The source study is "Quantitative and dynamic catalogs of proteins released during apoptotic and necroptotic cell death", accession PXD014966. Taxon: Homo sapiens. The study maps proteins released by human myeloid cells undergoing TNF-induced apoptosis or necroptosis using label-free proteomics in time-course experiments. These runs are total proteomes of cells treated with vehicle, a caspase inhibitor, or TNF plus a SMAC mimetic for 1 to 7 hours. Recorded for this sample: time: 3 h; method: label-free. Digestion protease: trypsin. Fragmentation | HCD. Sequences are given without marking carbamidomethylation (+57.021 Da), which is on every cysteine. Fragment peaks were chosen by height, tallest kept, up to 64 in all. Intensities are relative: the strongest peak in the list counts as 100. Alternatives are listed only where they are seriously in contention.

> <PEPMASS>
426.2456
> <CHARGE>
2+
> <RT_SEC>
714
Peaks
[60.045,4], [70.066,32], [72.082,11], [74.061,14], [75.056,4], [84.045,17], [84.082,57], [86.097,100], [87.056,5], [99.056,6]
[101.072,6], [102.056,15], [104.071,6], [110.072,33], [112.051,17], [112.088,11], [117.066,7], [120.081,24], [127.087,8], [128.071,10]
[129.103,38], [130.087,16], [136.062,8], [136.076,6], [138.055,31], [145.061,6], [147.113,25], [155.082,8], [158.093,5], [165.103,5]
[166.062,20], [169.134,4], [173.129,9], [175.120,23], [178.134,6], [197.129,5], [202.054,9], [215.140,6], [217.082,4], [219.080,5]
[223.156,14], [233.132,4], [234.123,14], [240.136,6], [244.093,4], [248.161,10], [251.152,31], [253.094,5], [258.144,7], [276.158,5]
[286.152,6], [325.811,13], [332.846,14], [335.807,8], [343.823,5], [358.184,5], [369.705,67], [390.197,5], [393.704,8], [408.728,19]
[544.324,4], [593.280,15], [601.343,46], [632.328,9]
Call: LHGQLQR [95%]
Elemental formula: C36H62N14O10
Precursor error: -0.8 ppm
Peak annotations:
* 84.045 = Q-NH3 immonium
* 86.097 = L/I immonium
* 101.072 = Q immonium
* 110.072 = H immonium
* 112.088 = R-NH3 immonium
* 158.093 = y1-NH3
* 175.120 = y1
* 223.156 = a2
* 251.152 = b2
* 286.152 = y2-NH3
* 369.705 = y6++
* 544.324 = y4
* 601.343 = y5